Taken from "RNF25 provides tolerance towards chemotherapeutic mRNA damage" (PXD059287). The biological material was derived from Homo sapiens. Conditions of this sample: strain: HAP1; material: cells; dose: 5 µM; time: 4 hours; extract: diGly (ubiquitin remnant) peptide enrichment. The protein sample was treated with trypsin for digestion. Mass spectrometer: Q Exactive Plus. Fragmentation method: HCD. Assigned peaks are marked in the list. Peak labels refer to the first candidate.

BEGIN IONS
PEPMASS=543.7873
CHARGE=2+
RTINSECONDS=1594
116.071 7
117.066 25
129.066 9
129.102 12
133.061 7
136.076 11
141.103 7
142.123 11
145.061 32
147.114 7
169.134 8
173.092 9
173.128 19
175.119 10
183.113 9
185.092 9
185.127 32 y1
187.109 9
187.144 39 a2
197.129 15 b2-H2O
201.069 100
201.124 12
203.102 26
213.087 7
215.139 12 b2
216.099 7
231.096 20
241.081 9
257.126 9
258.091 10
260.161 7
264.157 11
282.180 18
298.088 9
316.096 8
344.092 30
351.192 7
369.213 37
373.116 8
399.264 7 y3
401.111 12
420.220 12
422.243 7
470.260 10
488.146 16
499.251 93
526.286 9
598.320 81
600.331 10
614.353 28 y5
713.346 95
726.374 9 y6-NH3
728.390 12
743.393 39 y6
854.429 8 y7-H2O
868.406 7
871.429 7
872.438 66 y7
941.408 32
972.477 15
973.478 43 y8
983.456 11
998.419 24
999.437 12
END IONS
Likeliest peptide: LTEENTTLR[Label:13C(6)15N(4)]
Estimated confidence: 99%
Elemental formula: C38[13C]6H77N9[15N]4O18; Precursor error: +0.8 ppm; Bond coverage: 6 of 8; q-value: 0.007; Species: Homo sapiens; Stretches of unproven order: N5-T6, T7-L8